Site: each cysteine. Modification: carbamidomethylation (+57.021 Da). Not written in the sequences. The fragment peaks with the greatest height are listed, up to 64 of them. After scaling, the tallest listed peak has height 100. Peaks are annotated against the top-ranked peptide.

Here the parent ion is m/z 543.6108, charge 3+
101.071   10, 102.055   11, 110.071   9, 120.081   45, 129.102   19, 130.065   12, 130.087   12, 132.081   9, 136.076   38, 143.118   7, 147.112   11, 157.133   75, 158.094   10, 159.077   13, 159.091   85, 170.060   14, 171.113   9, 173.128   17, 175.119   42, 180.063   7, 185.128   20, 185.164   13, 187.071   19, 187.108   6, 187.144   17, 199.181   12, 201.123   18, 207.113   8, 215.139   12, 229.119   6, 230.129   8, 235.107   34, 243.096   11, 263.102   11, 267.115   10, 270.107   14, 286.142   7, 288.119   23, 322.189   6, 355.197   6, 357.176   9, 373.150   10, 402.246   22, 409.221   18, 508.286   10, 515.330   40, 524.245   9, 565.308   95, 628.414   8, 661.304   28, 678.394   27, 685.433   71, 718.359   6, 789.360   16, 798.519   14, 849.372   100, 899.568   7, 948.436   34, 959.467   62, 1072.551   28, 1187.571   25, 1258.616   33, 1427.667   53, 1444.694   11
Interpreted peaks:
175.119: y1
524.245: y4
661.304: y5
789.360: y6
959.467: y8
1072.551: y9
1187.571: y10
1258.616: y11
1444.694: y12
185.128: b2
158.094: y1-NH3
1427.667: y12-NH3
157.133: a2
286.142: DIG internal
357.176: ADIG internal
373.150: WAD internal
101.071: imm(Q)
110.071: imm(H)
136.076: imm(Y)
159.091: imm(W)
Best match: ALWADIGIQHAYDR, probability 0.99
Modified residues: none
Molecular formula: C74H109N21O21
Explained intensity: 40%
Bond coverage: 9 of 13
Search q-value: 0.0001
Protein's organism: Danio rerio
Order not fixed by the main ion series: A1-L2, G7-I8, A11-D13

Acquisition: The sample comes from Danio rerio. The study tests how loss of Opa1, the gene behind autosomal optic atrophy, affects mitochondrial proteins in vivo, using zebrafish opa1 crispant larvae. Heads of opa1 crispant and buffer-injected control larvae at about 123 hours post fertilisation were compared by label-free proteomics. Sample conditions: material: larval heads. The sample was digested using trypsin. The spectra were recorded on Q Exactive. Fragment peaks have been charge-reduced to 1+ wherever their charge could be determined.